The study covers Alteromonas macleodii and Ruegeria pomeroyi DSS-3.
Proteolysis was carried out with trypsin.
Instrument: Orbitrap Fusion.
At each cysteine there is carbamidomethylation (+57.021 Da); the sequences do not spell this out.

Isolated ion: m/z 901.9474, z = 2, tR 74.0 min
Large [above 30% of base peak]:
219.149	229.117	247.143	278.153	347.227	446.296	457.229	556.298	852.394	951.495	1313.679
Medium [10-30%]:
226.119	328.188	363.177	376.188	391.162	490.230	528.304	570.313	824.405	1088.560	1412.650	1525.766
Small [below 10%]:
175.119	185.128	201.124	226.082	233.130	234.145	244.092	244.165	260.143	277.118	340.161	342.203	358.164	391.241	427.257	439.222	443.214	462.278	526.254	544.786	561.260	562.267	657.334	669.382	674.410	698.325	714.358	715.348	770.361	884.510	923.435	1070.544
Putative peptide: VFENPQHPYTQALMK
Confidence: secure
Close rivals: none
PTMs: none
Monoisotopic mass: 1801.8821 Da
Share of listed intensity explained: 57%
Bond coverage: 8 of 14
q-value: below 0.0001
Protein: Glutathione import ATP-binding protein GsiA (SPO2813, Q5LPN5)
Location: 539-553
Species: Ruegeria pomeroyi
Measured neutral mass: 1801.880 Da
Order not fixed by the main ion series: V1-F2, P5-Q6, P8-Q11, M14-K15
Assignments: [(951.495, "y8"), (219.149, "a2"), (278.153, "y2"), (247.143, "b2"), (1313.679, "y11"), (852.394, "b7"), (363.177, "int(PQH)"), (376.188, "b3"), (226.119, "int(PQ)"), (490.230, "b4"), (1088.560, "y9"), (1525.766, "b13"), (824.405, "a7"), (1412.650, "b12"), (391.162, "int(FEN)"), (462.278, "y4"), (657.334, "y11^2+"), (698.325, "b6-NH3"), (391.241, "y3"), (277.118, "int(FE)"), (714.358, "y12^2+"), (244.092, "int(EN)"), (544.786, "y9^2+"), (715.348, "b6"), (1070.544, "y9-H2O"), (770.361, "y13-NH3^2+"), (340.161, "int(NPQ)"), (226.082, "int(EN-H2O)"), (260.143, "y2-H2O"), (185.128, "int(AL)")]